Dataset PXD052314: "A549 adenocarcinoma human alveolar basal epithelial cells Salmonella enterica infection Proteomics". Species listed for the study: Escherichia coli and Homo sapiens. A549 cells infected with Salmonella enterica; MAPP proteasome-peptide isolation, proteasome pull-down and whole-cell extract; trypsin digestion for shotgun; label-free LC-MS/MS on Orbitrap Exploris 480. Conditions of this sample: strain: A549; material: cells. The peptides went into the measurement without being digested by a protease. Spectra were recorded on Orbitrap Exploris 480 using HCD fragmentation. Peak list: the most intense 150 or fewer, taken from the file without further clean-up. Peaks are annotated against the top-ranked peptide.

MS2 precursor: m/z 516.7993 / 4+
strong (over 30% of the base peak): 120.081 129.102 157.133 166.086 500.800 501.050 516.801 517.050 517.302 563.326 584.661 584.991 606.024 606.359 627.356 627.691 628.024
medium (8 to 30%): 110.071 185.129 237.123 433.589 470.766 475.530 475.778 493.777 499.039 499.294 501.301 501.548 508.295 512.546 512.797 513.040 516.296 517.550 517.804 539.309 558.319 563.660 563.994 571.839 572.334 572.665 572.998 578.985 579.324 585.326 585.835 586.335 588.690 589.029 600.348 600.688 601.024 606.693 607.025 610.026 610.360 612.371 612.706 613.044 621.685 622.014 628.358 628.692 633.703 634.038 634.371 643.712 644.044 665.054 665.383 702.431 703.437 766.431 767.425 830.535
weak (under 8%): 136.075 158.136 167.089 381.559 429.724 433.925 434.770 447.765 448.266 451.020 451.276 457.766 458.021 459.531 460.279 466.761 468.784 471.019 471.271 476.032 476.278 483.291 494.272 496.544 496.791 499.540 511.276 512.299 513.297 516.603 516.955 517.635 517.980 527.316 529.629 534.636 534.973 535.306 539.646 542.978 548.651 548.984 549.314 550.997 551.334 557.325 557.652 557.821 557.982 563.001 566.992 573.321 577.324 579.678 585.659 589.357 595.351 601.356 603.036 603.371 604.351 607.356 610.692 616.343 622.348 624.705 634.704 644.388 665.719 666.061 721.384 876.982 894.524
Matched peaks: 110.07 immonium H, 120.08 immonium F, 157.13 a2, 158.14 a2+i, 166.09 y1, 167.09 y1+i, 185.13 b2, 237.12 y2, 433.59 b11^3, 433.93 b11^3+i, 447.77 y7^2, 448.27 y7^2+i, 451.28 b8-18^2, 460.28 b8^2, 470.77 y15^4, 471.02 y15^4+i, 471.27 y15^4+2i, 499.04 y16^4, 499.29 y16^4+i, 500.80 p-64^4, 501.05 p-64^4+i, 501.30 p-64^4+2i, 501.55 p-64^4+3i, 508.30 b9-18^2, 512.30 p-18^4, 512.55 p-17^4, 512.80 p-17^4+i, 516.80 p^4, 517.05 p^4+i, 517.30 p^4+2i, 517.55 p^4+3i, 534.64 b13^3, 534.97 b13^3+i, 535.31 b13^3+2i, 572.33 b14^3, 572.67 b14^3+i, 573.00 b14^3+2i, 573.32 y9^2, 577.32 b10-17^2, 584.66 y14^3, 584.99 y14^3+i, 585.33 y14^3+2i, 585.66 y14^3+3i, 585.84 b10^2, 586.34 b10^2+i, 610.03 b15^3, 610.36 b15^3+i, 610.69 b15^3+2i, 627.36 y15^3, 627.69 y15^3+i, 628.02 y15^3+2i, 628.36 y15^3+3i, 633.70 b16^3, 634.04 b16^3+i, 634.37 b16^3+2i, 634.70 b16^3+3i, 665.05 y16^3, 665.38 y16^3+i, 665.72 y16^3+2i, 702.43 y6-64, 703.44 y6-64+i, 721.38 y12-17^2, 766.43 y6, 894.52 y7
Top candidate: ALKHRQGKNHKM(+15.99)RIIAF - 0.99
Elemental formula: C91H154N32O21S; Intensity explained: 61%; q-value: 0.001; Species: Homo sapiens; Measured neutral mass: 2063.168 Da; Stretches of unproven order: H4-K8, N9-H10, M12-R13